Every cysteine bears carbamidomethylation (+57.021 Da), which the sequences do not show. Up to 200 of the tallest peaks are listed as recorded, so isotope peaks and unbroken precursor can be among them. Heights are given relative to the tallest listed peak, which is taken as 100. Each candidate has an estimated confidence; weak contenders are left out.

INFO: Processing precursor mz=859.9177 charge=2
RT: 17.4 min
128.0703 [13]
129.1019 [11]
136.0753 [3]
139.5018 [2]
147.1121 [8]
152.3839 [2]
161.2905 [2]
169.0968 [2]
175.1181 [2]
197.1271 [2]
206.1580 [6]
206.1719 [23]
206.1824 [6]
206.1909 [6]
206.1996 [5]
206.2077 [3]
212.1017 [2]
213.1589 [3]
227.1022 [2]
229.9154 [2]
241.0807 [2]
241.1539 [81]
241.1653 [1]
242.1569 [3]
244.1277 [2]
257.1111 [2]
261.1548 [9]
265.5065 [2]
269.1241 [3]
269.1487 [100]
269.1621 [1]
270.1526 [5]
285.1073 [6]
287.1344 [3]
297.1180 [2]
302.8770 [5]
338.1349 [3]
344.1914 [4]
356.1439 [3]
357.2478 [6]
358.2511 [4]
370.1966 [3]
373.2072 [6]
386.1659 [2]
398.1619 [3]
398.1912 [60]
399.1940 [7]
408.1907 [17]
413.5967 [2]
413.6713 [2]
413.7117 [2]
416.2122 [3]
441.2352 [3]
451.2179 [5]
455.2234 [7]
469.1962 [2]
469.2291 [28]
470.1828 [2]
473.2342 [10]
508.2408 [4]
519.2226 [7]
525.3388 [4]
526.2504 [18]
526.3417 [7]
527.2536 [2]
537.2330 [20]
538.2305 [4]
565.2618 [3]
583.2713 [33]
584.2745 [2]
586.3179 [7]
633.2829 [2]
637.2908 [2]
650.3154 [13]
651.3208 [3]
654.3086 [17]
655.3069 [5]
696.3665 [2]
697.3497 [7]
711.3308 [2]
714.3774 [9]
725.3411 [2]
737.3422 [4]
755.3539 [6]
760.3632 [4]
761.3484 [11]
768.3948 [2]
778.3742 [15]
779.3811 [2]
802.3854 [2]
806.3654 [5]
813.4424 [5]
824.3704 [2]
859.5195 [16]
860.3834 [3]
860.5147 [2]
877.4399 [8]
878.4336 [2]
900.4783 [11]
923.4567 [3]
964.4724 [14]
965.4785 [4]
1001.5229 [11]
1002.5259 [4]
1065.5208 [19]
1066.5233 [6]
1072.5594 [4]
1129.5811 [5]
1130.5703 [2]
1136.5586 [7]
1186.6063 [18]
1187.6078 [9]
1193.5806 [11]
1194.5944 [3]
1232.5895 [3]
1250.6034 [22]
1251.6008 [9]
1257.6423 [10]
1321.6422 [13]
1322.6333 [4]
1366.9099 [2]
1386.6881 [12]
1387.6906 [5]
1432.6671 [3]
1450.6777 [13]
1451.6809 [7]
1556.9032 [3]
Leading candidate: [Delta:H(2)C(2)]-LEEAGGATSVQIEM[Oxidation]NK - moderate
Observed mass: 1717.821 Da
Ion assignments: 129.10 (y1-H2O+); 147.11 (y1+); 241.15 (a2+); 242.16 (a2+ isotope); 244.13 (y2-NH3+); 261.15 (y2+); 269.15 (b2+); 270.15 (b2+ isotope); 287.13 (internal-GGAT); 344.19 (y3-CH4SO+); 370.20 (a3+); 398.19 (b3+); 399.19 (b3+ isotope); 408.19 (y3+); 416.21 (internal-TSVQ); 441.24 (a4+); 451.22 (b4-H2O+); 469.23 (b4+); 473.23 (y4-CH4SO+); 508.24 (b5-H2O+); 519.22 (y4-H2O+); 526.25 (b5+); 527.25 (b5+ isotope); 537.23 (y4+); 565.26 (b6-H2O+); 583.27 (b6+); 584.27 (b6+ isotope); 586.32 (y5-CH4SO+); 633.28 (y5-NH3+); 650.32 (y5+); 651.32 (y5+ isotope); 654.31 (b7+); 655.31 (b7+ isotope); 714.38 (y6-CH4SO+); 737.34 (b8-H2O+); 755.35 (b8+); 760.36 (y6-H2O+); 761.35 (y6-NH3+); 778.37 (y6+); 779.38 (y6+ isotope); 813.44 (y7-CH4SO+); 824.37 (b9-H2O+); 877.44 (y7+); 900.48 (y8-CH4SO+); 964.47 (y8+); 965.48 (y8+ isotope); 1001.52 (y9-CH4SO+); 1002.53 (y9-CH4SO+ isotope); 1065.52 (y9+); 1066.52 (y9+ isotope); 1072.56 (y10-CH4SO+); 1129.58 (y11-CH4SO+); 1136.56 (y10+); 1186.61 (y12-CH4SO+); 1187.61 (y12-CH4SO+ isotope); 1193.58 (y11+); 1194.59 (y11+ isotope); 1232.59 (y12-H2O+); 1250.60 (y12+); 1251.60 (y12+ isotope); 1257.64 (y13-CH4SO+); 1321.64 (y13+); 1386.69 (y14-CH4SO+); 1387.69 (y14-CH4SO+ isotope); 1432.67 (y14-H2O+); 1450.68 (y14+); 1451.68 (y14+ isotope)

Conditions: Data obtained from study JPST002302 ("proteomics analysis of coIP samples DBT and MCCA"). The sample was taken from Mus musculus. Experimental condition: treatment: anti-MCCA antibody pull-down. The peptides come from proteins digested with trypsin. Data were collected with HCD fragmentation on Q Exactive.